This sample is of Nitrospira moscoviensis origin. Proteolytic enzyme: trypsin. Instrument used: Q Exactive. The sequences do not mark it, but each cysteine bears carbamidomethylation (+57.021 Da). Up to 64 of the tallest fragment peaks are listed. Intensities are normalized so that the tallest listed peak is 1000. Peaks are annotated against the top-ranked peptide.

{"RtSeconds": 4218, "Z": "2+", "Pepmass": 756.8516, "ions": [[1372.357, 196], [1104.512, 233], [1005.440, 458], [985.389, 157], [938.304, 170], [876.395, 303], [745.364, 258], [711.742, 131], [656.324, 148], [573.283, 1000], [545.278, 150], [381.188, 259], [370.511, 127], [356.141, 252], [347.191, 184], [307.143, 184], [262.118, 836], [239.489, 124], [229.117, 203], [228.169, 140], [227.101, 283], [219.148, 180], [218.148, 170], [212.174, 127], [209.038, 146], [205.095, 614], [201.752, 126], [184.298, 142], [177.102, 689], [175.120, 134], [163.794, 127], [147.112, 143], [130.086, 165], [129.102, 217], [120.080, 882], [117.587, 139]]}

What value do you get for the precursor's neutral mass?
First m/z − 1.00728, then × 2: 1511.689 Da.

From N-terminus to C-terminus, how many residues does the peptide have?
Number of residues: 14.

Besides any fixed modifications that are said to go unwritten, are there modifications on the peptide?
Nope.

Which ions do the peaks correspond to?
y1 = 147.112; y2 = 218.148; y3 = 347.191; y5 = 573.283; y7 = 745.364; y8 = 876.395; y9 = 1005.440; y10 = 1104.512; b2 = 205.095; b3 = 262.118; y1-H2O = 129.102; y1-NH3 = 130.086; y6-H2O = 656.324; a2 = 177.102; internal PE = 227.101; internal VE = 229.117; internal PEE = 356.141; immonium F = 120.080

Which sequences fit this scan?
1) GFGFVEMATPEEAK | 99%

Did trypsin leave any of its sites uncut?
No, none.

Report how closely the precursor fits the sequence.
Calculation gives m/z 756.8556, hence an error of -5.3 ppm.

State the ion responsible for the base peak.
The signal at m/z 573.283 corresponds to y5, namely the last 5 residues (PEEAK), charge 1+.